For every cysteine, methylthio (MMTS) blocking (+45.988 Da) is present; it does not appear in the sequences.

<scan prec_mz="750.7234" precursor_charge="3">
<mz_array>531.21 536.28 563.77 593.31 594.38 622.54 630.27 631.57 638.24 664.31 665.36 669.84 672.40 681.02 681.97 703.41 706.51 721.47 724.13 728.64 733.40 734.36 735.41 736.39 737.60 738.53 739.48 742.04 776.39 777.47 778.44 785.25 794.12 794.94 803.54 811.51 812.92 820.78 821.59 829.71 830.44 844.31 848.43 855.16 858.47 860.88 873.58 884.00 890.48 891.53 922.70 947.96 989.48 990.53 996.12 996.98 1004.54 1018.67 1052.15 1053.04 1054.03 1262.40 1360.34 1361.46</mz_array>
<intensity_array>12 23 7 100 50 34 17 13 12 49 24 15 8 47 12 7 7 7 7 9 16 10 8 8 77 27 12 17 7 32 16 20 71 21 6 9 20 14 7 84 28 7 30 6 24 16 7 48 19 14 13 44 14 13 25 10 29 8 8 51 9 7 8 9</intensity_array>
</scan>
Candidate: SQDAEVGDGTTTVVLLAGEFLK
Confidence in the match: high
Could also be: -
Modified residues: none
Calculated monoisotopic mass: 2249.1427 Da
Mass error: +2.5 ppm
Intensity explained: 56%
Bonds covered: 10 of 21
From protein: T-complex protein 1 subunit eta (BEMITA_LOCUS10104, A0A9P0G2M0)
Protein positions: 84-105
Observed mass: 2249.148 Da
Peak identities:
  593.31 y(5)
  829.71 b(17)²⁺
  737.60 b(15)²⁺
  794.12 b(16)²⁺
  594.38 y(5) M+1
  664.31 y(6)
  681.02 b(14)²⁺
  622.54 b(13)-H2O²⁺
  777.47 y(7)
  996.12 b(20)²⁺
  665.36 y(6) M+1
  536.28 y(4)
  785.25 b(8)-NH3
  890.48 y(8)
  630.27 b(6)
  860.88 y(17)²⁺
  778.44 y(7) M+1
  989.48 y(9)
  891.53 y(8) M+1
  631.57 b(13)²⁺
  922.70 b(19)²⁺
  531.21 b(5)
  873.58 y(8)-NH3

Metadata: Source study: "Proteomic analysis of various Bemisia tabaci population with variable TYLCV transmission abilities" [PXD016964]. The sample was sourced from Bemisia tabaci. Sample conditions: material: whole adult insects; medium: cotton seedlings. The protease used was trypsin. Spectra from LTQ Orbitrap Velos. Fragments were measured at unit resolution, so match them within 0.5 m/z.